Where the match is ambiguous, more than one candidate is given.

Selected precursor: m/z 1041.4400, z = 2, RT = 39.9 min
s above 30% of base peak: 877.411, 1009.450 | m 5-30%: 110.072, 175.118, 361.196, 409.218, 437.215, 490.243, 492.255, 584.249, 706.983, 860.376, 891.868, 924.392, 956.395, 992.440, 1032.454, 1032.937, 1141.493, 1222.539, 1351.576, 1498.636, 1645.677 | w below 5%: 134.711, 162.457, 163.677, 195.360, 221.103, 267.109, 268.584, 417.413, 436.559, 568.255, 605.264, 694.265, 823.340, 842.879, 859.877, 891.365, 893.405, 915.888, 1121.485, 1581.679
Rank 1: AVEHM[Oxidation]FETEDGSKDEWR, good
Molecular formula: C88H128N24O33S; Calculated mass: 2080.8796 Da; Error: -6.8 ppm; Bond coverage: 13 of 16; Source protein: Spindlin-1 (SPIN1, Q9Y657); Location: 136-152; Precursor neutral mass: 2080.865 Da
Fragment matches: {"y1": 175.12, "y2": 361.20, "y3": 490.24, "y4": 605.26, "y7": 877.41, "y8": 992.44, "y9": 1121.49, "y10": 1222.54, "y11": 1351.58, "y12": 1498.64, "y13": 1645.68, "y13^2": 823.34, "y14^2": 891.87, "y15^2": 956.40, "b4": 437.22, "b5": 584.25, "b7": 860.38, "y13-CH4SO": 1581.68, "y14-CH4SO^2": 859.88, "y15-CH4SO^2": 924.39, "a4": 409.22, "precursor-CH4SO^2": 1009.45, "precursor-H2O^2": 1032.45, "precursor-NH3^2": 1032.94, "int. EH": 267.11, "imm H": 110.07}

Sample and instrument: The sample was sourced from Homo sapiens. The digesting enzyme was trypsin. Ion dissociation was performed by HCD.